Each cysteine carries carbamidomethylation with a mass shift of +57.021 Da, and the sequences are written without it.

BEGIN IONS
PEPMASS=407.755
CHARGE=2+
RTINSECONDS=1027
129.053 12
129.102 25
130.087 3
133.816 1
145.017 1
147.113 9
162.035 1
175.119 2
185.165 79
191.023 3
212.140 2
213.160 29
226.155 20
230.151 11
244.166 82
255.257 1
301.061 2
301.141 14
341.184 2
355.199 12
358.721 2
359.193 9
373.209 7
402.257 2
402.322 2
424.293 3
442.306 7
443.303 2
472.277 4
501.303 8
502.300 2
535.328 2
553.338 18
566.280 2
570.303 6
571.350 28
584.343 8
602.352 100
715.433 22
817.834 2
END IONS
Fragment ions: {"129.102": "y1-H2O", "130.087": "y1-NH3", "147.113": "y1", "185.165": "a2", "212.140": "internal TK-H2O", "213.160": "b2", "226.155": "y2-H2O", "230.151": "internal TK", "244.166": "y2", "341.184": "internal TKE-H2O", "355.199": "y3-H2O", "359.193": "internal TKE", "373.209": "y3", "424.293": "b4-H2O", "442.306": "b4", "472.277": "internal LTKE", "501.303": "y4", "553.338": "b5-H2O", "571.350": "b5", "584.343": "y5-H2O", "602.352": "y5", "715.433": "y6"}
Possible identities:
1. VLTKEPK 99%
Elemental formula: C37H67N9O11 | Calculated monoisotopic mass: 813.4960 Da | Bonds covered: 6 of 6 | Protein: Cullin-3 (CUL3, Q13618) | Protein's organism: Homo sapiens | Neutral mass: 813.495 Da | Order not fixed by the main ion series: none

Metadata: The biological source of the sample is Homo sapiens. The digesting enzyme was trypsin. The spectra were recorded with HCD fragmentation.